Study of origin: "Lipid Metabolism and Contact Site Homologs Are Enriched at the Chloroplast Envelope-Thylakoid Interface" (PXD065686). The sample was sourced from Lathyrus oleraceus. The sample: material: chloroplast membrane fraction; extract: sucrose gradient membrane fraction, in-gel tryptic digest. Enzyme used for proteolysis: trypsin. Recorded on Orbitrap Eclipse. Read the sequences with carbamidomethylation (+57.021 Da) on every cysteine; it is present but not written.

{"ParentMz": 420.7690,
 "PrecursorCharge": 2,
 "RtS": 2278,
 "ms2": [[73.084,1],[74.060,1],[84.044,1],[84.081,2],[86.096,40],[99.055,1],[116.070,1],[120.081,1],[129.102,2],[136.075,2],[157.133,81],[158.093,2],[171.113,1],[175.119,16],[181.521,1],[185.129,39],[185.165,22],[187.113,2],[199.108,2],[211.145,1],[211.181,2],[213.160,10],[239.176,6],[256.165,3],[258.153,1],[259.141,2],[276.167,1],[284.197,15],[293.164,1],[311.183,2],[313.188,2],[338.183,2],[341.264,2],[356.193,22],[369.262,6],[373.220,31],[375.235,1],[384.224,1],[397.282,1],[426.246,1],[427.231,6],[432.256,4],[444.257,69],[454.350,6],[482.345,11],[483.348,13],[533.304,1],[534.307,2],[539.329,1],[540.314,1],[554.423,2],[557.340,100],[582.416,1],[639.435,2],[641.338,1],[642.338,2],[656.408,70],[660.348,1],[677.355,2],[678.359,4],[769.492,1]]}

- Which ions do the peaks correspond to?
  y1 +R	175.119
y2 +T	276.167
y3 +P	373.220
y4 +A	444.257
y5 +L	557.340
y6 +V	656.408
y7 +L	769.492
b2 +AL	185.129
b3 +V	284.197
b4 +L	397.282
y1-NH3	158.093
y2-H2O	258.153
y2-NH3	259.141
y3-NH3	356.193
y4-H2O	426.246
y4-NH3	427.231
y5-H2O	539.329
y5-NH3	540.314
a2	157.133
internal PT-CO	171.113
internal LV-CO	185.165
internal PT	199.108
internal LV	213.160
Imm-T	74.060
Imm-L/I	86.096

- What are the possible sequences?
  ALVLAPTR
Probability: 99%
Likely also present: RLVLVGSTGTVR (3+, m/z 419.93): b3 369.262, y3 375.235, y4 432.256, b4 482.345, y5 533.304, y7 677.355